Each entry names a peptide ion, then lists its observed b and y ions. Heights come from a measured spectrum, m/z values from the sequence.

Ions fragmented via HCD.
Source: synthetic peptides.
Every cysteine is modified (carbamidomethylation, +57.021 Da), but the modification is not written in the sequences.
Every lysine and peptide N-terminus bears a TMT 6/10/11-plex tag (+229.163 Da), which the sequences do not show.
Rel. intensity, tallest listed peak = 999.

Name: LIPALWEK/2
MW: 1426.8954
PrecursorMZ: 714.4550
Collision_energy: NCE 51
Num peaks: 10
343.25 999 b1
376.28 210 y1
456.34 230 b2
505.32 120 y2
553.39 20 b3
624.43 50 b4
691.40 70 y3
804.48 30 y4
875.52 10 y5
972.57 20 y6

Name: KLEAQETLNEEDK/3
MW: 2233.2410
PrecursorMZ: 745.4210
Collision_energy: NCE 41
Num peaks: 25
294.22 160 b1²⁺
350.76 140 b2²⁺
376.28 929 y1
415.28 889 b3²⁺
450.80 370 b4²⁺
491.30 370 y2
514.83 869 b5²⁺
579.35 999 b6²⁺
587.43 290 b1
620.35 360 y3
629.87 420 b7²⁺
686.42 50 b8²⁺
700.51 100 b2
743.44 90 b9²⁺
749.39 230 y4
807.96 10 b10²⁺
829.55 310 b3
863.43 330 y5
900.59 170 b4
976.51 110 y6
1028.65 150 b5
1077.56 80 y7
1157.69 130 b6
1206.61 40 y8
1258.74 50 b7

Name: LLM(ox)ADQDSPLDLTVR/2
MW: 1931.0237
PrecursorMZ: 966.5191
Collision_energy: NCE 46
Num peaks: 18
175.12 649 y1
274.19 130 y2
343.25 939 b1
375.24 100 y3
456.34 440 b2
488.32 999 y4
508.27 30 y9²⁺
603.35 110 y5
674.41 20 b4
716.43 10 y6
789.44 40 b5
813.48 160 y7
900.51 460 y8
1015.54 20 y9
1032.52 20 b7
1143.60 90 y10
1258.63 10 y11
1329.66 30 y12

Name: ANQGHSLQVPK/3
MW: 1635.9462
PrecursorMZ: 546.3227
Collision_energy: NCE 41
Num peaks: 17
237.17 40 y2²⁺
301.21 20 b1
369.20 340 b5²⁺
376.28 230 y1
412.71 470 b6²⁺
415.25 70 b2
469.26 70 b7²⁺
473.33 999 y2
533.29 60 b8²⁺
543.31 130 b3
600.33 460 b4
700.46 40 y4
737.39 50 b5
813.54 10 y5
824.42 30 b6
900.57 20 y6
937.51 20 b7

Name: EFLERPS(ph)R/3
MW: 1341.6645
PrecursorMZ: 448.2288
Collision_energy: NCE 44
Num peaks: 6
175.12 430 y1
359.21 999 b1
452.76 50 b5²⁺
506.28 799 b2
619.37 230 b3
748.41 80 b4